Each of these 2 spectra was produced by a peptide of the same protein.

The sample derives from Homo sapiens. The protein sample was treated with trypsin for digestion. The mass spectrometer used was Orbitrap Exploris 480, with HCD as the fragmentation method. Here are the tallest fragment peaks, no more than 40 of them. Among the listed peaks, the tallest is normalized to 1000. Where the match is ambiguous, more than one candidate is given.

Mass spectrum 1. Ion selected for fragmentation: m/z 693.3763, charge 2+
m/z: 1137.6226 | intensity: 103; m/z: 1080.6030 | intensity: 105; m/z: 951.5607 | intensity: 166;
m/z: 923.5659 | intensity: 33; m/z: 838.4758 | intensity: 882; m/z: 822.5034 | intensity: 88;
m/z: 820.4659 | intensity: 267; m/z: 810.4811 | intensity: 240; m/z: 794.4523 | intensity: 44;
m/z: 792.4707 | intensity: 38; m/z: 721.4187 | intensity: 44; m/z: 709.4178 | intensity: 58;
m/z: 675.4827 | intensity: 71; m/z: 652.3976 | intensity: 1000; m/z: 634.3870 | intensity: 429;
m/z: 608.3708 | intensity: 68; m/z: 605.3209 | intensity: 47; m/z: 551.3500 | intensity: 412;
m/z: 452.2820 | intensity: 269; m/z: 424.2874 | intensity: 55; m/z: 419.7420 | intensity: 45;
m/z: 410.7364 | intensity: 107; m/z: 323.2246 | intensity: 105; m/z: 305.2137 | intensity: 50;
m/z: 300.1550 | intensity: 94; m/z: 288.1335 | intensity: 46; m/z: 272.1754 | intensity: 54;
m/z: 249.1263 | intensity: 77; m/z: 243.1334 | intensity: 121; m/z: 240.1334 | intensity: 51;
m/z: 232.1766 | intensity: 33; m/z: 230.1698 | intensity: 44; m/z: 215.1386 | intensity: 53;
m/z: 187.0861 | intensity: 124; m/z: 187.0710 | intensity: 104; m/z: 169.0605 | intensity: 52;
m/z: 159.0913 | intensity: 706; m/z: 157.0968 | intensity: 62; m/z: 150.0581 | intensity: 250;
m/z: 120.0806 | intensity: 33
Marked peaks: {"b3": 652.3976, "b4": 838.4758, "imm W": 159.0913, "b3-H2O": 634.3870, "b2": 551.3500, "b1": 452.2820, "b4-H2O": 820.4659, "y1": 150.0581, "a4": 810.4811, "b5": 951.5607, "int IE": 243.1334, "b6": 1080.6030, "int EG": 187.0710, "b7": 1137.6226, "int IEG": 300.1550, "y2": 249.1263, "int GV": 157.0968, "a1": 424.2874, "int IE-CO": 215.1386, "int EG-H2O": 169.0605, "tag ion": 305.2137, "int TW": 288.1335, "a5": 923.5659, "imm F": 120.0806}
Suggested sequence: [TMTpro]-FVTWIEGVM (confidence 0.99)

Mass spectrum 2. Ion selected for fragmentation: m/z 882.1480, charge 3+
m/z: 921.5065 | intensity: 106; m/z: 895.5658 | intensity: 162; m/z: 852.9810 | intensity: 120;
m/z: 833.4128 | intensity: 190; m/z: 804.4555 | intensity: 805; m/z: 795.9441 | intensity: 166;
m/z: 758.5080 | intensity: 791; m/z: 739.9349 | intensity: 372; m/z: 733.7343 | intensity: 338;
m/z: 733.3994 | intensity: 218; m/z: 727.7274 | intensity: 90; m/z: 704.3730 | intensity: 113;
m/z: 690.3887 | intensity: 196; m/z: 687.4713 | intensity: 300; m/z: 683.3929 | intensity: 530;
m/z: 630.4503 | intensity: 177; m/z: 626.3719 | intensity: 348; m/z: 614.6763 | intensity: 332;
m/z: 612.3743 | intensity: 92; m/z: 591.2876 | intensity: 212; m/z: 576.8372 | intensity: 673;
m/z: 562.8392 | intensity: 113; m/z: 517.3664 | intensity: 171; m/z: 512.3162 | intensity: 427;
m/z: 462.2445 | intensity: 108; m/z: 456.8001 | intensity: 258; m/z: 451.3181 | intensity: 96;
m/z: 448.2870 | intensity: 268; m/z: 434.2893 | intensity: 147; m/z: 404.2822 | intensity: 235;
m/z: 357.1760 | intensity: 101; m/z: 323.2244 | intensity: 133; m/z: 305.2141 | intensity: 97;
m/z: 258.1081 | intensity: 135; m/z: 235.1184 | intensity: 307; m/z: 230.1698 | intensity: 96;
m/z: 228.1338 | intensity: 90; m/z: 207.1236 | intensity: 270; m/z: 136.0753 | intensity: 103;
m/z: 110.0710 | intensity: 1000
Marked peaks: {"imm H": 110.0710, "b12²⁺": 804.4555, "b5": 758.5080, "b8²⁺": 576.8372, "b10²⁺": 683.3929, "b7²⁺": 512.3162, "b11²⁺": 739.9349, "b9²⁺": 626.3719, "int PH": 235.1184, "b4": 687.4713, "int PH-CO": 207.1236, "b6²⁺": 448.2870, "b1": 404.2822, "int PHVQE": 591.2876, "b3": 630.4503, "b2": 517.3664, "b12-NH3²⁺": 795.9441, "b6": 895.5658, "int QE": 258.1081, "b13²⁺": 852.9810, "int PHVQEI": 704.3730, "int PHVQ": 462.2445, "b14²⁺": 921.5065, "int QEV": 357.1760, "tag ion": 305.2141, "int NL": 228.1338}
Suggested sequence: [TMTpro]-VILGAHQEVNLEPHVQEIEVS (confidence 0.99)

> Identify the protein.
Plasminogen (PLG, P00747).

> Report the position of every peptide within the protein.
VILGAHQEVNLEPHVQEIEVS (635-655), FVTWIEGVM (799-807).

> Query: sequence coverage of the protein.
covered=30; length=810 residues; coverage=4%